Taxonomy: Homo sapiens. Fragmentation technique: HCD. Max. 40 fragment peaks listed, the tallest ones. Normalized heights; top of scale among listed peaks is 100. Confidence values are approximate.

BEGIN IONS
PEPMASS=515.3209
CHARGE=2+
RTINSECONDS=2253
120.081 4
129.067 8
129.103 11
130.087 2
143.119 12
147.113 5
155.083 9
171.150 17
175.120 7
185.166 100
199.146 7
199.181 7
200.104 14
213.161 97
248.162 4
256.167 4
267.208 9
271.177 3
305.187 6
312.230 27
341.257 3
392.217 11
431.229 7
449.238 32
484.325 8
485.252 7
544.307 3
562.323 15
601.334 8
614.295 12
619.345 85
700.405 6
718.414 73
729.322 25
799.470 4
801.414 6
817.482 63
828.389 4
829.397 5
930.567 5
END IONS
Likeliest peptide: VLVVGIGSGTK
How sure: very high, 99%
Chemical formula: C46H84N12O14
Calculated monoisotopic mass: 1028.6230 Da
Precursor mass error: +4.1 ppm
Intensity explained: 80%
Protein's organism: Homo sapiens
Residues the ladder does not order: none
Annotation:
y1 147.113
y2 248.162
y3 305.187
y4 392.217
y5 449.238
y6 562.323
y7 619.345
y8 718.414
y9 817.482
y10 930.567
b2 213.161
b3 312.230
y1-H2O 129.103
y1-NH3 130.087
y5-H2O 431.229
y6-H2O 544.307
y7-H2O 601.334
y8-H2O 700.405
y9-H2O 799.470
a2 185.166
internal VV-CO 171.150
internal VV 199.146
internal VVG 256.167